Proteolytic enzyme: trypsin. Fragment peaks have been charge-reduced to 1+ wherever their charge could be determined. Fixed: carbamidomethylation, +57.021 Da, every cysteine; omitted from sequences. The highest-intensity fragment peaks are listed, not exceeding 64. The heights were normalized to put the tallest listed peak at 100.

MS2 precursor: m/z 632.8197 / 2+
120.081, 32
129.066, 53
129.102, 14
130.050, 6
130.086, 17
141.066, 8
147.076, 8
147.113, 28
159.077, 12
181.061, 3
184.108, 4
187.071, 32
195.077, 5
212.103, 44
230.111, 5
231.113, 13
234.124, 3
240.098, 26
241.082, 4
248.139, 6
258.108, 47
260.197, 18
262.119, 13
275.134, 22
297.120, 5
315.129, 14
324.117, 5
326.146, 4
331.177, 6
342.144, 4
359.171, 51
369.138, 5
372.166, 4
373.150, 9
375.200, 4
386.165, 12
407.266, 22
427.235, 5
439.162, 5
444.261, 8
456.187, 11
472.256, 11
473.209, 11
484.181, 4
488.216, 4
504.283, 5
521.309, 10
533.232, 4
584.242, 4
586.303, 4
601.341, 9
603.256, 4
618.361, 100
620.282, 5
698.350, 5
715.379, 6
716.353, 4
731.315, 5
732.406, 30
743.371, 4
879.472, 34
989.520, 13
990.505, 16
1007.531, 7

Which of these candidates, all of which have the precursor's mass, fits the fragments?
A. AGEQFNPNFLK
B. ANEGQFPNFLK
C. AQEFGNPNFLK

Best fit: A
For the b and y ions, the match counts are 12 for A, 6 for B and 7 for C.

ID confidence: 0.99
Assigned peaks: [(120.08, "immonium F"), (129.07, "b2+"), (129.10, "y1-H2O+"), (130.09, "y1-NH3+"), (147.11, "y1+"), (159.08, "GE-CO internal"), (184.11, "NP-CO internal"), (187.07, "GE internal"), (212.10, "NP internal"), (230.11, "a3+"), (234.12, "FN-CO internal"), (240.10, "b3-H2O+"), (258.11, "b3+"), (260.20, "y2+"), (262.12, "FN internal"), (297.12, "GEQ-H2O internal"), (315.13, "GEQ internal"), (326.15, "NPN internal"), (359.17, "FNP internal"), (369.14, "b4-NH3+"), (375.20, "NFL internal"), (386.17, "b4+"), (407.27, "y3+"), (472.26, "PNFL internal"), (504.28, "y4-NH3+"), (521.31, "y4+"), (533.23, "b5+"), (601.34, "y5-NH3+"), (618.36, "y5+"), (715.38, "y6-NH3+"), (732.41, "y6+"), (879.47, "y7+"), (990.51, "y8-NH3+"), (1007.53, "y8+")]